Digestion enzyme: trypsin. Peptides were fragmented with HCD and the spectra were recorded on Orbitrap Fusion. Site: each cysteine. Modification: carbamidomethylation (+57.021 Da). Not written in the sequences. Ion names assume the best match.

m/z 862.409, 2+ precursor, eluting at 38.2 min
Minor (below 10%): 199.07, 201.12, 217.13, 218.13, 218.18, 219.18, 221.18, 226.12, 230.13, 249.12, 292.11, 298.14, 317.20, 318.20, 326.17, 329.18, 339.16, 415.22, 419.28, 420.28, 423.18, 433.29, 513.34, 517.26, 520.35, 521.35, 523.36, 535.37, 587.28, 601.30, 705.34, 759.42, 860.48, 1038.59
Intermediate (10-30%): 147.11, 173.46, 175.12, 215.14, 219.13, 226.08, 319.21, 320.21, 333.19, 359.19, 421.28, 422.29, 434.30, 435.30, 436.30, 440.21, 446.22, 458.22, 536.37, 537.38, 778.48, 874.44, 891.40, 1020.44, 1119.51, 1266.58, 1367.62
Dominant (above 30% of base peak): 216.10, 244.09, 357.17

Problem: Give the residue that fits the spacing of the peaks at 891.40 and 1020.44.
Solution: Gap: 129.04 | Match: glutamate (E) | Residue mass: 129.04

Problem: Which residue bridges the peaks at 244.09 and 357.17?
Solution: Taking the difference yields 113.08, in agreement with leucine or isoleucine (L/I), residue mass 113.08.

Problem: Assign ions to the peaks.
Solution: y1 (147.11); internal IT (215.14); a2 (216.10); b2-H2O (226.08); b2 (244.09); internal TF (249.12); a3 (329.18); b3-H2O (339.16); b3 (357.17); y3 (359.19); b4-H2O (440.21); y4 (446.22); b4 (458.22); y5 (517.26); b5-H2O (587.28); y7 (705.34); y9 (891.40); y10 (1020.44); y11 (1119.51); y12 (1266.58); y13 (1367.62)

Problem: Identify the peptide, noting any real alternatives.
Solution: NEITFVEGESTASPDK (near certain)